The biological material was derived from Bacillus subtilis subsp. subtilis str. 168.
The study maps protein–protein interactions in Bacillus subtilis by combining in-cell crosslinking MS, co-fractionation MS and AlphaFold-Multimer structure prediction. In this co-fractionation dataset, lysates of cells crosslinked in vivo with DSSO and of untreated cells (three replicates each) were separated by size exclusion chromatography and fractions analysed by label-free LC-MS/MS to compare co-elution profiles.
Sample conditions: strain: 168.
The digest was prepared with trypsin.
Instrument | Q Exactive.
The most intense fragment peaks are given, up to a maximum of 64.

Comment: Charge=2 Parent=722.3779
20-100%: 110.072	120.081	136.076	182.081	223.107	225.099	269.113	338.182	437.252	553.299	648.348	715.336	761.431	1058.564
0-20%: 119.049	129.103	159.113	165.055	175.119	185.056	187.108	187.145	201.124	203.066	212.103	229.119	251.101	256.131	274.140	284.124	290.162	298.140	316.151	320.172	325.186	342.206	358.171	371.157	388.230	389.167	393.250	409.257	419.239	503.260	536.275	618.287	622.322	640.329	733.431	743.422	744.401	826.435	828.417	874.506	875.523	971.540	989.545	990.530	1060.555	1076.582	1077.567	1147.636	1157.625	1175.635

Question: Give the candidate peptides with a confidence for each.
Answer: {"HSLVPNLLDSVSY": "very strong, 99%"}

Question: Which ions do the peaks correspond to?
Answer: 110.072 [imm H], 136.076 [imm Y], 159.113 [int(SV-CO)], 182.081 [y1], 185.056 [int(DS-H2O)], 187.108 [int(SV)], 201.124 [int(SL)], 203.066 [int(DS)], 212.103 [int(PN)], 225.099 [b2], 229.119 [int(LD)], 251.101 [y2-H2O], 256.131 [int(SVS-H2O)], 269.113 [y2], 274.140 [int(SVS)], 298.140 [int(LDS-H2O)], 316.151 [int(LDS)], 320.172 [b3-H2O], 325.186 [int(PNL)], 338.182 [b3], 389.167 [int(DSVS)], 409.257 [a4], 419.239 [b4-H2O], 437.252 [b4], 553.299 [int(PNLLD)], 640.329 [int(PNLLDS)], 648.348 [b6], 743.422 [b7-H2O], 744.401 [b7-NH3], 761.431 [b7], 971.540 [b9-H2O], 989.545 [b9], 1058.564 [b10-H2O], 1076.582 [b10], 1157.625 [b11-H2O], 1175.635 [b11]

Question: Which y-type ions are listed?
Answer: y1 and y2.

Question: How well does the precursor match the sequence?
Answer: m/z (calc) = 722.3775; error = +0.5 ppm.